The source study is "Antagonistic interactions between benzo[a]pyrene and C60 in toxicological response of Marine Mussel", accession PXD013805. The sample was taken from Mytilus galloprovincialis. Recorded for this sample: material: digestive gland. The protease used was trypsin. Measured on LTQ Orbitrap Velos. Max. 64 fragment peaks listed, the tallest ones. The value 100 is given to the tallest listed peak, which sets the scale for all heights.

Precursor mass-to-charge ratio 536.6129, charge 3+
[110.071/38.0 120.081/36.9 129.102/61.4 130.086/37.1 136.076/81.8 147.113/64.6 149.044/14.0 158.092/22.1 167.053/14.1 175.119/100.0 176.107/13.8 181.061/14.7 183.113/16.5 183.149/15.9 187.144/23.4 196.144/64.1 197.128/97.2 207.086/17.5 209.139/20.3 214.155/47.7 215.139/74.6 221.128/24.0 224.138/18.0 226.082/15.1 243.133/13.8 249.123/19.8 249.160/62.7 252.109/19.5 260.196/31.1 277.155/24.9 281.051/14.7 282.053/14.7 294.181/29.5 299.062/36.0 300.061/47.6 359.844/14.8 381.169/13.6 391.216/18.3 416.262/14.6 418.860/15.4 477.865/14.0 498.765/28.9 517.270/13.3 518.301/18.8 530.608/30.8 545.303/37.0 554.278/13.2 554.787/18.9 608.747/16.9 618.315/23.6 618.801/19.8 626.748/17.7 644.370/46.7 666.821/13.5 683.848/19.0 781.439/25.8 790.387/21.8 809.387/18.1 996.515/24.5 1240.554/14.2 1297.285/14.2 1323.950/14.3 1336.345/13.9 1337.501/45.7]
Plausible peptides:
1. QINQQSGAHVELQR (prob. 0.99)
Modified residues: none
Monoisotopic mass: 1606.8176 Da
Precursor mass error: -0.4 ppm
Intensity explained: 28%
Bond coverage: 7 of 13
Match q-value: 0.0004
Source protein: Far upstream element-binding protein (MGAL_10B027877, A0A8B6FWW3)
Protein's organism: Mytilus galloprovincialis
Observed mass: 1606.817 Da
Annotation: y1 (175.119); y3 (416.262); y4 (545.303); y5 (644.370); y6 (781.439); y6++ (391.216); y9 (996.515); y9++ (498.765); y12++ (683.848); y1-NH3 (158.092); y10-NH3++ (554.278); y11-NH3++ (618.315); b2-H2O (224.138); b8-H2O (809.387); a2 (214.155); precursor-H2O+++ (530.608); H immonium (110.071)